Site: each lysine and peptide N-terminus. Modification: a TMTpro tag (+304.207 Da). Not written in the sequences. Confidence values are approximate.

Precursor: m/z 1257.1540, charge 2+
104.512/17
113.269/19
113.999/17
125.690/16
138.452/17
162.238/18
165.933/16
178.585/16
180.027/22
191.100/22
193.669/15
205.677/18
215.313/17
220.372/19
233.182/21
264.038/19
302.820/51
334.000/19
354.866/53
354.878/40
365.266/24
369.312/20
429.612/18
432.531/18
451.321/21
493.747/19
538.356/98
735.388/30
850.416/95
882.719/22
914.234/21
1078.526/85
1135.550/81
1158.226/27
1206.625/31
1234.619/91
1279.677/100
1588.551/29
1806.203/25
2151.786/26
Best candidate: SLDDDLDGVPLDATEDSK (0.90)
Precursor error: +10.2 ppm
Share of listed intensity explained: 47%
Bonds covered: 7 of 17
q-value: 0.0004
Source protein: U2 snRNP-associated SURP motif-containing protein (U2surp, Q6NV83)
Species: Mus musculus
Measured neutral mass: 2512.293 Da
Peak assignments:
104.512/17 (none)
113.269/19 (none)
113.999/17 (none)
125.690/16 (none)
138.452/17 (none)
162.238/18 (none)
165.933/16 (none)
178.585/16 (none)
180.027/22 (none)
191.100/22 (none)
193.669/15 (none)
205.677/18 (none)
215.313/17 (none)
220.372/19 (none)
233.182/21 (none)
264.038/19 (none)
302.820/51 (none)
334.000/19 (none)
354.866/53 (none)
354.878/40 (none)
365.266/24 (none)
369.312/20 (none)
429.612/18 (none)
432.531/18 (none)
451.321/21 (y1)
493.747/19 (none)
538.356/98 (y2)
735.388/30 (b4)
850.416/95 (b5)
882.719/22 (none)
914.234/21 (none)
1078.526/85 (b7)
1135.550/81 (b8)
1158.226/27 (none)
1206.625/31 (a9)
1234.619/91 (b9)
1279.677/100 (y9)
1588.551/29 (none)
1806.203/25 (none)
2151.786/26 (none)

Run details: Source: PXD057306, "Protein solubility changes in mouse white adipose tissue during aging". The sample was prepared from Mus musculus. Sample conditions: run type: fraction series; material: white adipose tissue; fraction: basic pH reverse phase fraction 12. Digest: trypsin. Spectra were recorded on Q Exactive HF using HCD fragmentation.